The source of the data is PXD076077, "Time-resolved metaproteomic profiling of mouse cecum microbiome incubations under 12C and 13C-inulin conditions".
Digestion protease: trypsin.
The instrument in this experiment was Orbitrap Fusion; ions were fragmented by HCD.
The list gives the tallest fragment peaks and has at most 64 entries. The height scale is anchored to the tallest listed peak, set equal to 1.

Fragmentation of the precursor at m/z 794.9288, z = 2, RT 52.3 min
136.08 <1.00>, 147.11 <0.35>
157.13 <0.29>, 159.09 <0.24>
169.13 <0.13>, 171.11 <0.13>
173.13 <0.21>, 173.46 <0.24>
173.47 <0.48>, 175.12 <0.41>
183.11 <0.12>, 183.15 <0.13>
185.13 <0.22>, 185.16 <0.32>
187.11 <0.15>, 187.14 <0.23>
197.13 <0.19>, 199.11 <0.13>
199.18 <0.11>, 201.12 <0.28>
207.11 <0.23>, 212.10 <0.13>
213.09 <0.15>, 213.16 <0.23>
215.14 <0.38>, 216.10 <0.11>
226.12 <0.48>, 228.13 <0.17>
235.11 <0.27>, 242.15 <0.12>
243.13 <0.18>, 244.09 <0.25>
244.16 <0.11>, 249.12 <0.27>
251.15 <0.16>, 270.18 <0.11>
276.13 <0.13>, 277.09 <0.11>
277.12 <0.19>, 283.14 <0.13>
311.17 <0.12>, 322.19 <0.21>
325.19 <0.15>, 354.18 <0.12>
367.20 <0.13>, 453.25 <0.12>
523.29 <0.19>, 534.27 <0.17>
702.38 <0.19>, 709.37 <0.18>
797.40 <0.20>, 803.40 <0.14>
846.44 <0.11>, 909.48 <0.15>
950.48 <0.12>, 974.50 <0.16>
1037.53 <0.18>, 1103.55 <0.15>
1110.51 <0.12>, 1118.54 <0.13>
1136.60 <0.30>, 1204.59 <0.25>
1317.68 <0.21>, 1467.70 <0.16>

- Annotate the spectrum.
  147.11 is y1 +K, 367.20 is y3 +GY, 523.29 is y5 +GV, 709.37 is y6 +W, 909.48 is y8 +TV, 1037.53 is y9 +Q, 1136.60 is y10 +V, 226.12 is b3 +AGP, 354.18 is b4 +Q, 453.25 is b5 +V, 283.14 is internal-GPQ, 325.19 is internal-PQV, 136.08 is immonium Y, 159.09 is immonium W

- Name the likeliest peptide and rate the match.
  AGPQVVQTVWGVGYK
Probability correct: 99%
Other contenders: nothing close

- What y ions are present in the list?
  y1, y3, y5, y6, y8, y9 and y10.

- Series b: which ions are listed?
  b3, b4 and b5.